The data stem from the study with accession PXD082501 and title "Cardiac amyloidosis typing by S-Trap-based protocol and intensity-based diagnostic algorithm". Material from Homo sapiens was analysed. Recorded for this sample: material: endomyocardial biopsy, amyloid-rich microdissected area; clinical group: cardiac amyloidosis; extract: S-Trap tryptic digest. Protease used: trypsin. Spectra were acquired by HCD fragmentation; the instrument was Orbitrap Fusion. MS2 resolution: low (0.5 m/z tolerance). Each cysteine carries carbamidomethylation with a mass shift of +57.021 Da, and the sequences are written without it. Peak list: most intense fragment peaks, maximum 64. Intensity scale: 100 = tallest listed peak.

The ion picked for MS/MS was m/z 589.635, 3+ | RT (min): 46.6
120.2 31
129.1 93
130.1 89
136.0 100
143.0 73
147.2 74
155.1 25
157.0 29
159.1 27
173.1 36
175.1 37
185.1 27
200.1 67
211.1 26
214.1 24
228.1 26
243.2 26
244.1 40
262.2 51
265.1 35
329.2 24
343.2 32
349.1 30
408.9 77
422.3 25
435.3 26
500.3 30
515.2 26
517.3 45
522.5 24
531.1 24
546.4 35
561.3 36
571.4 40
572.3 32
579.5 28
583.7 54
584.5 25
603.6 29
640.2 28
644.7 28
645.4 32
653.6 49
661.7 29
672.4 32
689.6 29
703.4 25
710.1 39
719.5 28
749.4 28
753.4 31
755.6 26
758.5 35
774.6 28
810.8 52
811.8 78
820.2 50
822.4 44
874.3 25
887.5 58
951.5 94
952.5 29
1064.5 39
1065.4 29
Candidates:
  EDRYEEEIK[Methyl]VLSDK (prob. 90%)
Formula: C76H123N19O29
Matched intensity: 32%
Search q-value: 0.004
Protein's organism: Homo sapiens
Peak identities:
- imm. Y, 136.0
- y1-H2O, 129.1
- y7 2+, 408.9
- y1, 147.2
- parent-H2O 3+, 583.7
- b13 2+, 810.8
- y2, 262.2
- b10 2+, 653.6
- b6, 822.4
- b11 2+, 710.1
- b8, 1064.5
- y5, 561.3
- b12 2+, 753.4
- y3, 349.1
- b8 M+1, 1065.4
- y6, 703.4